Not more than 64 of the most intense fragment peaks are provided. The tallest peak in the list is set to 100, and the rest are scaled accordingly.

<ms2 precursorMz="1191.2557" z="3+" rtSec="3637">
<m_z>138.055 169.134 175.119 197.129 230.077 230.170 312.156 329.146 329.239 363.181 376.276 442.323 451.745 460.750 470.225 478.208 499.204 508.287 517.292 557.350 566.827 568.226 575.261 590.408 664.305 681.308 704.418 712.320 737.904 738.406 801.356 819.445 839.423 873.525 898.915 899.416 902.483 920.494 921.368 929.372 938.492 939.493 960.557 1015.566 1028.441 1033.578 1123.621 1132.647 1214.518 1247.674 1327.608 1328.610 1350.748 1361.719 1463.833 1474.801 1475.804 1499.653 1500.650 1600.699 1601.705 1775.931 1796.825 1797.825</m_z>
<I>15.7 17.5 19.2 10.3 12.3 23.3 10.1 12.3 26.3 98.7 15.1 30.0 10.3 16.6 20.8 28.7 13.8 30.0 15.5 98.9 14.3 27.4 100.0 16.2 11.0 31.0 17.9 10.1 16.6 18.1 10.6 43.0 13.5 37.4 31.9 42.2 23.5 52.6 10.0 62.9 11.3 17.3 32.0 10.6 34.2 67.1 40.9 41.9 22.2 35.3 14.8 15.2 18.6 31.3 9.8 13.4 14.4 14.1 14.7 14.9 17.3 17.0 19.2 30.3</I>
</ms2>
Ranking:
#1 (+229.16)-VLN(+0.98)FDTLVDNISVDPVTGDLWVGC(+57.02)HPN(+0.98)GMR (prob. 99%)
Modifications: a TMT 6/10/11-plex tag on the N-terminus, deamidation on N3, carbamidomethylation on C24 and deamidation on N27
Calculated mass: 3570.7326 Da
Precursor error: +3.5 ppm
Bond coverage: 23 of 29
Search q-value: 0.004
Source protein: Serum paraoxonase/arylesterase 1 (Pon1, P52430)
Residues: 261-290
Taxon: Mus musculus
Precursor neutral mass: 3570.745 Da
Peak identities:
- y5, 575.261
- b3, 557.350
- y3, 363.181
- b7, 1033.578
- y8, 929.372
- b6, 920.494
- b5, 819.445
- y16++ 13C, 899.416
- b8, 1132.647
- b9, 1247.674
- y9, 1028.441
- y16++, 898.915
- b10, 1361.719
- y16 13C, 1797.825
- b2, 442.323
- y4, 478.208
- b1, 329.239
- b6-H2O, 902.483
- cleaved tag, 230.170
- y10, 1214.518
- internal PVTGD, 470.225
- y16, 1796.825
- y1, 175.119
- b4, 704.418
- internal PV-CO, 169.134
- y14 13C, 1601.705
- b14, 1775.931
- y11 13C, 1328.610
- y14, 1600.699
- y11, 1327.608
- y13 13C, 1500.650
- b11 13C, 1475.804
- y13, 1499.653
- b11, 1474.801
- internal DN, 230.077
- internal VDN, 329.146
- y11++, 664.305
- b7-H2O, 1015.566
- internal PV, 197.129
- y6, 712.320
- internal VDP, 312.156

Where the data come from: Taxon: Mus musculus. Plasma from pre-diabetic NOD mice (a type 1 diabetes model) was profiled as whole depleted plasma and as plasma-derived extracellular vesicle fractions. The aim was to test whether parallel analysis increases proteome depth and helps find tissue-enriched proteins. Sample details: strain: NOD; fraction: HiRIEF fraction 01. The protease used was trypsin. Tandem mass spectra were obtained on Q Exactive HF by means of HCD fragmentation.